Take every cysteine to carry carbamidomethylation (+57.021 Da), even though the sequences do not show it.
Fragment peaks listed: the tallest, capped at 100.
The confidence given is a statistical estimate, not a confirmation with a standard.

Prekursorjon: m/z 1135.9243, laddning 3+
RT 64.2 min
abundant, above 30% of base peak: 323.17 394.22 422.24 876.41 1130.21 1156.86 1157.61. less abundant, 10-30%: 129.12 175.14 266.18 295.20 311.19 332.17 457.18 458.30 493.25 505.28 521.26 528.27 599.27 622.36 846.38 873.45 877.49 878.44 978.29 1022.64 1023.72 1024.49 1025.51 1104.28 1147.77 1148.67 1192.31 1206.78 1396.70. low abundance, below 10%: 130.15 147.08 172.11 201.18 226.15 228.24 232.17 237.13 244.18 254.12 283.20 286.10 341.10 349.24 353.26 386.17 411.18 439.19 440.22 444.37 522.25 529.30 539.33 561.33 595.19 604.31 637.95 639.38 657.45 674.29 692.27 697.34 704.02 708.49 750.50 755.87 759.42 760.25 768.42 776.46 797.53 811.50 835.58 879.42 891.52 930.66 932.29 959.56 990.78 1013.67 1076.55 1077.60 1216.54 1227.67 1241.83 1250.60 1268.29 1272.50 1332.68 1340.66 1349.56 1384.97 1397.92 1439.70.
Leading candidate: QGPGVVTAGDIVPPAGVTVHNPDMHIATLNDKGK (strong)
Elemental formula: C148H241N43O47S
Theoretical neutral mass: 3404.7511 Da
Mass error: -0.0 ppm
Backbone bonds with an ion: 12 of 33
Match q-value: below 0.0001
From protein: DNA-directed RNA polymerase subunit alpha (rpoA, A0QSL8)
Observed mass: 3404.751 Da
Residues the ladder does not order: Q1-P3, G4-V5, V6-T7, A8-V12, P13-N21, P22-D23, M24-H25, A27-T28, N30-D31, K32-G33
Peaks accounted for:
129.12 y1-18
147.08 y1
266.18 b3-17
283.20 b3
323.17 b4-17
332.17 y3
411.18 a5
422.24 b5-17
439.19 b5
521.26 b6-17
522.25 b6-17+i
561.33 y5
622.36 b7-17
639.38 b7
657.45 y6-17
674.29 y6
846.38 y8
959.56 y9
1076.55 b12-18
1130.21 precursor-18^3
1156.86 y22^2
1227.67 y11
1439.70 y13

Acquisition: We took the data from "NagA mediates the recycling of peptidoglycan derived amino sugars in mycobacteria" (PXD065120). The biological source of the sample is Mycolicibacterium smegmatis. Sample details: material: whole cells; medium: Middlebrook 7H9; time: mid-exponential phase (OD600 0.8); genotype: nagA deletion mutant. Cleavage enzyme: trypsin. MS instrument: Orbitrap Fusion. Fragments were measured at unit resolution, so match them within 0.5 m/z.